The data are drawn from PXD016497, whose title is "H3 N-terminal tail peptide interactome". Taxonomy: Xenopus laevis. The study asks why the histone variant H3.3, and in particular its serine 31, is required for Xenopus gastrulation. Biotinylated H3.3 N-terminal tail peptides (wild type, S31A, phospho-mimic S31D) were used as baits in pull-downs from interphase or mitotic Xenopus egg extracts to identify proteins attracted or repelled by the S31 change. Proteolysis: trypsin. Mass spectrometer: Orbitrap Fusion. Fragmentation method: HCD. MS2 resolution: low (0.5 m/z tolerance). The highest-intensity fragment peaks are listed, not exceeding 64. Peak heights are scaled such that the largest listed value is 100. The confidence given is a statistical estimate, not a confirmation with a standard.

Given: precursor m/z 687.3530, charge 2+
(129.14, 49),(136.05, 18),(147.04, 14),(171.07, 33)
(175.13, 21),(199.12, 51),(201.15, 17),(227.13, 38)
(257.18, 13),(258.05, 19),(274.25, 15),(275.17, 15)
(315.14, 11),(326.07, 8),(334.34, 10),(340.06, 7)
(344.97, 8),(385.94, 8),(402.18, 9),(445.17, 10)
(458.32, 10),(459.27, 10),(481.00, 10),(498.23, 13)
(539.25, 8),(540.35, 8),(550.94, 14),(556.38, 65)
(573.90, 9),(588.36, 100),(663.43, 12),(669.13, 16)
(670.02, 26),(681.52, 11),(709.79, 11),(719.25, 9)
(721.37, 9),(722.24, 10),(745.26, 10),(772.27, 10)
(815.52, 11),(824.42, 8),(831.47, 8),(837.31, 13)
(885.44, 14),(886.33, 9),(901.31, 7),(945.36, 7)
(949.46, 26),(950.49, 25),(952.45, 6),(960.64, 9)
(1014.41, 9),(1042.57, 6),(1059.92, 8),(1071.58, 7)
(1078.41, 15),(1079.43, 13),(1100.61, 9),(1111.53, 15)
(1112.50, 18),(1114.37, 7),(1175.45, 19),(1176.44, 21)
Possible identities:
1. VVPELDEM[+15.9949]GLQK (very strong)
Mods: oxidation on M8 | Elemental formula: C59H100N14O21S | Calculated monoisotopic mass: 1372.6908 Da | Precursor mass error: +0.5 ppm | Matched intensity: 37% | Observed mass: 1372.691 Da | Order taken from the database: L5-D6, E7-M8, G9-L10
Assigned peaks: 588.36 = y10++, 199.12 = b2+, 129.14 = y1-H2O+, 171.07 = a2+, 949.46 = y8+, 1175.45 = y10+, 1078.41 = y9+, 275.17 = y2+, 147.04 = y1+, 1079.43 = y9+ isotope, 257.18 = y2-H2O+, 445.17 = y4+, 721.37 = y6+, 901.31 = a8+, 1071.58 = a10+